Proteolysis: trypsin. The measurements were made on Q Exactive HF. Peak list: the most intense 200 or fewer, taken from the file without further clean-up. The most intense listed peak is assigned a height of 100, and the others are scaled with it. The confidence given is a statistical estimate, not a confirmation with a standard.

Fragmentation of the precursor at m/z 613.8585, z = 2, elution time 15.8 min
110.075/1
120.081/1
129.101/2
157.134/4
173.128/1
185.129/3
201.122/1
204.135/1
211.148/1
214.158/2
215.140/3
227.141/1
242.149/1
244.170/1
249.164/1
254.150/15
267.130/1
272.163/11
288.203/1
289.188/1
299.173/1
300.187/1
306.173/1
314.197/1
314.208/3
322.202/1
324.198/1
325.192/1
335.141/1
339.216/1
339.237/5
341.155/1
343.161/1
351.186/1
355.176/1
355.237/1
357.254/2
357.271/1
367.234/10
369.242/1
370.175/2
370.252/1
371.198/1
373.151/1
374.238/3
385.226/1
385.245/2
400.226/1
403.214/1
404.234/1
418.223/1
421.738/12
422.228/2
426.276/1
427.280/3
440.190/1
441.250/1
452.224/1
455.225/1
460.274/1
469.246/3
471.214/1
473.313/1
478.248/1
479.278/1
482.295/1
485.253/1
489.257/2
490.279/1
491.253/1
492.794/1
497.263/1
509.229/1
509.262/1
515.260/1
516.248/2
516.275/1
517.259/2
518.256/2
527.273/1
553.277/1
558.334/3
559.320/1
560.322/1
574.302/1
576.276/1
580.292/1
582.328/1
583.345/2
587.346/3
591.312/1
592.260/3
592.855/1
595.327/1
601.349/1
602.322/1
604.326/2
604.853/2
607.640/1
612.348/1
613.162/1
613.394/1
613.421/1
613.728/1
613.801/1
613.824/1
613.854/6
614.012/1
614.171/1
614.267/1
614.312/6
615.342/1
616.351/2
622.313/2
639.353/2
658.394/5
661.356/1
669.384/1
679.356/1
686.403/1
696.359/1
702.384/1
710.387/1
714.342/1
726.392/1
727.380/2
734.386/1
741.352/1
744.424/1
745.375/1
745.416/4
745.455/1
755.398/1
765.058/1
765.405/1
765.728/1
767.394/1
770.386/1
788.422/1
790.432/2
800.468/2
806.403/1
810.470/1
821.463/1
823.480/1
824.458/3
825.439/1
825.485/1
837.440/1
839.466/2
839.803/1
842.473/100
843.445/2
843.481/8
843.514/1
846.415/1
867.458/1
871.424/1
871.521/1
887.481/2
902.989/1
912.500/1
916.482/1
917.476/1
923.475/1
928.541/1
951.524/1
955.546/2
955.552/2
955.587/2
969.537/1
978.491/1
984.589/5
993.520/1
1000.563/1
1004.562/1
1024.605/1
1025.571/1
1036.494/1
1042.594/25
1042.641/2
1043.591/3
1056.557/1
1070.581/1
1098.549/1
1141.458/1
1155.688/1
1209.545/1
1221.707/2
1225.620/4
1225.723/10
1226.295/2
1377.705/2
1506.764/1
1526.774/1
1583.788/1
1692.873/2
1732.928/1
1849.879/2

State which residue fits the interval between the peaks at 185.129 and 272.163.
It works out to 87.034, which fits serine (S) (residue mass 87.032).

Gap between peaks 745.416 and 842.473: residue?
The spacing of 97.057 matches proline (P), whose residue mass is 97.053.

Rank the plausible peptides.
AISLPSANVGLGK
Chance of being right: 0.99
Other candidates: none

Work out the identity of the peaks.
y1-H2O 129.101, a2 157.134, internal-IS-CO 173.128, b2 185.129, internal-IS 201.122, y2 204.135, a3 244.170, b3-H2O 254.150, b3 272.163, y3-NH3 300.187, internal-ISL 314.208, b4-H2O 367.234, internal-PSAN 370.175, y4 374.238, b4 385.245, y9++ 421.738, y5 473.313, b5 482.295, y6 587.346, parent-H2O++ 604.853, y7 658.394, y8 745.416, y9-H2O 824.458, y9-NH3 825.439, y9 842.473, y9 iso1 843.481, y10 955.552, y11-NH3 1025.571, y11 1042.594, y11 iso1 1043.591, y12 1155.688

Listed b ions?
b2, b3, b4 and b5.